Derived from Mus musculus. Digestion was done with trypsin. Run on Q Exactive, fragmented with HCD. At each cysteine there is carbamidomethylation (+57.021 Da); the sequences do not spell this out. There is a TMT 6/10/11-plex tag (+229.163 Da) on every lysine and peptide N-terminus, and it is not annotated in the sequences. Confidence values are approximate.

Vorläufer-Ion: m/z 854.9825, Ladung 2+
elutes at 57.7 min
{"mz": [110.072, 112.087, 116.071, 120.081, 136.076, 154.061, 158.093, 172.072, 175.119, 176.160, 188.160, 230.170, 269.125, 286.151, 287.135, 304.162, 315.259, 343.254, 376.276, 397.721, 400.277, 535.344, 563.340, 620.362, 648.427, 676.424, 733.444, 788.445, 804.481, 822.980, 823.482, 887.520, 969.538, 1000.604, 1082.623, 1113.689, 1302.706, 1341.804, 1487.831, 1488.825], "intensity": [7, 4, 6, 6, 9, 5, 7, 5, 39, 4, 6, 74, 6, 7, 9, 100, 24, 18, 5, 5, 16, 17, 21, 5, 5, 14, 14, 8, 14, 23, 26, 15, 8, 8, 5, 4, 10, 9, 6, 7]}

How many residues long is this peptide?
13 amino acid residues.

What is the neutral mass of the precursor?
Take the m/z, subtract 1.00728, multiply what remains by 2, and you get 1707.950 Da.

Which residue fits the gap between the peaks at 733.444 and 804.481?
The distance between the peaks is 71.037, which fits the residue mass of alanine (A), 71.037.

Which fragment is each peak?
175.119 is y1 +R, 304.162 is y2 +E, 343.254 is b1 +I, 400.277 is b2 +G, 563.340 is b3 +Y, 676.424 is b4 +L, 733.444 is b5 +G, 804.481 is b6 +A, 158.093 is y1-NH3, 286.151 is y2-H2O, 287.135 is y2-NH3, 969.538 is y9-CH4SO, 1082.623 is y10-CH4SO, 1302.706 is y12-CH4SO, 887.520 is b7-CH4SO, 1000.604 is b8-CH4SO, 1113.689 is b9-CH4SO, 1341.804 is b11-CH4SO, 315.259 is a1, 535.344 is a3, 648.427 is a4, 822.980 is p-CH4SO^2, 112.087 is imm R-NH3, 136.076 is imm Y, 230.170 is cleaved tag, 823.482 is p-CH4SO^2+i

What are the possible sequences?
IGYLGAM(+15.99)LLLDER (0.99)

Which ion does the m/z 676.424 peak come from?
At m/z 676.424: b4, corresponding to the first 4 residues (IGYL), charge 1+.

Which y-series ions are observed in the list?
y1 and y2.

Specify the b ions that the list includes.
b1, b2, b3, b4, b5 and b6.

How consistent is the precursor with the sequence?
The deviation from the calculated m/z of 854.9789 is +4.2 ppm.